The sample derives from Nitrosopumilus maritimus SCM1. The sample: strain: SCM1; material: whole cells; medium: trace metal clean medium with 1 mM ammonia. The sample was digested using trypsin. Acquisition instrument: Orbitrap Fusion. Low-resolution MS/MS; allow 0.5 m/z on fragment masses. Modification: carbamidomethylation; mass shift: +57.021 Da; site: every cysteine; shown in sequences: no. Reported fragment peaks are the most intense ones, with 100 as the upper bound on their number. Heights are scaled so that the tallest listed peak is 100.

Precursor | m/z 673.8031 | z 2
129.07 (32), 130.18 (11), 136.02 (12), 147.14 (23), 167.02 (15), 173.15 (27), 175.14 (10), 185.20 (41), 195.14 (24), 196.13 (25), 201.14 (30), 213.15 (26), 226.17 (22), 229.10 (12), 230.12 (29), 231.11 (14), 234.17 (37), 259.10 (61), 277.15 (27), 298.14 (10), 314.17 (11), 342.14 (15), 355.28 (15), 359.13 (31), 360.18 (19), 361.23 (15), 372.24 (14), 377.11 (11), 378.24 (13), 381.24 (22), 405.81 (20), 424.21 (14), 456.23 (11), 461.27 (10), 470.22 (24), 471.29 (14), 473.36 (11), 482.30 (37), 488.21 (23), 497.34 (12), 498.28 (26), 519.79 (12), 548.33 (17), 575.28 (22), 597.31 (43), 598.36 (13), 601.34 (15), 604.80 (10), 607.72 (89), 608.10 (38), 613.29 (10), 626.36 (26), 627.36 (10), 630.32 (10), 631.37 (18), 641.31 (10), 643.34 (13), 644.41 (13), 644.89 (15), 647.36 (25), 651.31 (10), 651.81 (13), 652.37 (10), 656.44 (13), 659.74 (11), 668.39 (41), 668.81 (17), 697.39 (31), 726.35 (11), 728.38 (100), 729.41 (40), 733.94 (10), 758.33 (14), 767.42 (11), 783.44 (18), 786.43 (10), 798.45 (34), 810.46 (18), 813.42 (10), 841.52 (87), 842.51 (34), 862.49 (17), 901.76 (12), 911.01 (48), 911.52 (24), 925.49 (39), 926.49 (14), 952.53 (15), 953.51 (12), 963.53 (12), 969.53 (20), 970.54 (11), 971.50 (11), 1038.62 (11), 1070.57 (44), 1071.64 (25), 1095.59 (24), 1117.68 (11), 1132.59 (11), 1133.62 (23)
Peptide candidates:
1) EM(+15.99)TQIMDTFSK	99%
Mass error: +1.7 ppm
Intensity explained: 33%
Backbone bonds with an ion: 9 of 10
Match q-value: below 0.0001
Protein: Glutamate dehydrogenase (Nmar_1312, A9A2G9)
Neutral mass: 1345.592 Da
Residues the ladder does not order: E1-M2
Fragment ions: y1-H2O (129.07) | y1 (147.14) | y2 (234.17) | b2-H2O (259.10) | b2 (277.15) | b3 (378.24) | y3 (381.24) | y4 (482.30) | b4-H2O (488.21) | y5 (597.31) | y5 isotope (598.36) | b5-H2O (601.34) | y6 (728.38) | y6 isotope (729.41) | y7 (841.52) | y7 isotope (842.51) | y8-NH3 (952.53) | y8-NH3 isotope (953.51) | y8 (969.53) | y8 isotope (970.54) | y9 (1070.57) | y9 isotope (1071.64)